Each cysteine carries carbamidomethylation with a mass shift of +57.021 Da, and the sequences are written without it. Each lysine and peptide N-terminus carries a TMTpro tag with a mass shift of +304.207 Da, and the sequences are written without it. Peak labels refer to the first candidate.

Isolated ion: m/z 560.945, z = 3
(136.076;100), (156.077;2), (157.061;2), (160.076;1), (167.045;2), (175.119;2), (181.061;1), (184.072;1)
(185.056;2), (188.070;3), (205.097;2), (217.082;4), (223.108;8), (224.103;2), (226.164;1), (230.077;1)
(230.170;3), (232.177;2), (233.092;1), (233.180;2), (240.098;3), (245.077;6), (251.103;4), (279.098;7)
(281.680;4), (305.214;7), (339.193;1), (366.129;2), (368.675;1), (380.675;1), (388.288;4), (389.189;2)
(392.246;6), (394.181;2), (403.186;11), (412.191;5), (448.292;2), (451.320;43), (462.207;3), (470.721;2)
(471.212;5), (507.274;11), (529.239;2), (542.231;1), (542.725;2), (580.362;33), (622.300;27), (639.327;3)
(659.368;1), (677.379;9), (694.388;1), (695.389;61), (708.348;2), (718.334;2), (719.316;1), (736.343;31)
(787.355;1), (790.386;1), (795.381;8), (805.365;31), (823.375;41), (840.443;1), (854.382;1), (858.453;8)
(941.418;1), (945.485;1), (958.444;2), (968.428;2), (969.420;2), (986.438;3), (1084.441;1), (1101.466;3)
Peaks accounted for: y1 (451.320) | y1++ (226.164) | y2 (580.362) | y3 (695.389) | y4 (858.453) | y5 (945.485) | b1 (392.246) | b2 (507.274) | b3 (622.300) | b4 (736.343) | b5 (823.375) | b6 (986.438) | b7 (1101.466) | y2-H2O++ (281.680) | y3-H2O (677.379) | y3-H2O++ (339.193) | y4-H2O (840.443) | b4-H2O (718.334) | b4-NH3 (719.316) | b5-H2O (805.365) | b6-H2O (968.428) | b6-NH3 (969.420) | b7-NH3 (1084.441) | a4 (708.348) | a5 (795.381) | a6 (958.444) | internal DE-CO (217.082) | internal SY-CO (223.108) | internal DN (230.077) | internal SY-H2O (233.092) | internal DE (245.077) | internal SY (251.103) | internal YD (279.098) | internal SYD (366.129) | Imm-Y (136.076) | tag ion (305.214)
Potential peptides:
1. SDDNSYDEK 99%
PTMs: only the fixed ones | Intensity explained: 85% | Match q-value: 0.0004 | From protein: Serine--tRNA ligase, cytoplasmic (Sars1, P26638) | Position in protein: 258-266 | Species: Mus musculus | Order not shown by the fragments: none

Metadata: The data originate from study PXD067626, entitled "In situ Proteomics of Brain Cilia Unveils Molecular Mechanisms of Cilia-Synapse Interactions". The sample under study is from Mus musculus. The sample: extract: streptavidin-enriched biotinylated proteins; fraction: fraction 1. Protease for the digest: trypsin. The technique used to fragment the peptides was HCD.